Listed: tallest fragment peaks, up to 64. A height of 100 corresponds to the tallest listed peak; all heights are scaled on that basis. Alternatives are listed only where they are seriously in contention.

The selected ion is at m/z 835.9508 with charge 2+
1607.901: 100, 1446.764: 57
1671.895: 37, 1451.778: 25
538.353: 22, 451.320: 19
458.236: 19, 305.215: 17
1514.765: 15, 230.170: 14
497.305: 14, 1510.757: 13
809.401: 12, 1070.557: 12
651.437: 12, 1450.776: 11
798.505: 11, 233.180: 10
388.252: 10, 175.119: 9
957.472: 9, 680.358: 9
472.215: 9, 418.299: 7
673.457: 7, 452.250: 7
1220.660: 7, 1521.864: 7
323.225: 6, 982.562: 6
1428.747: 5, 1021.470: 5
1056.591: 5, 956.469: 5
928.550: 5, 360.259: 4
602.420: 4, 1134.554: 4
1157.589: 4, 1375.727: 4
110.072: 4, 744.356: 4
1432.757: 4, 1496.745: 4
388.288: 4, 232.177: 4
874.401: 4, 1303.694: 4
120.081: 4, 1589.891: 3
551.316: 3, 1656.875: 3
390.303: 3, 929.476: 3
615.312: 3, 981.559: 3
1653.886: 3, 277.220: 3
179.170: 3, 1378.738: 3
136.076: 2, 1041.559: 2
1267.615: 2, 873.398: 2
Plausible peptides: {"(tmtpro)-M(ox)YEEFLSK(tmtpro)": "highly likely, 90%"}
Elemental formula: C64[13C]14H121N11[15N]4O22S
Monoisotopic mass: 1669.8882 Da
Precursor mass error: -0.7 ppm
Matched intensity: 22%
Bonds covered: 7 of 7
Observed mass: 1669.887 Da
Residues the ladder does not order: none
Peak labels: 120.081 is imm F, 136.076 is imm Y, 305.215 is tag ion, 451.320 is y1, 452.250 is b1, 538.353 is y2, 551.316 is b2-CH4SO, 615.312 is b2, 651.437 is y3, 680.358 is b3-CH4SO, 744.356 is b3, 798.505 is y4, 809.401 is b4-CH4SO, 873.398 is b4, 956.469 is b5-CH4SO, 1056.591 is y6

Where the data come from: The sample was prepared from Python bivittatus. Conditions of this sample: material: heart ventricle tissue; mixed: pooled feeding timepoints (TMT multiplex). Proteins were cut into peptides with trypsin. Mass spectrometer used: Q Exactive HF-X. Fragment m/z values are singly charged equivalents where a charge could be assigned, and as recorded otherwise.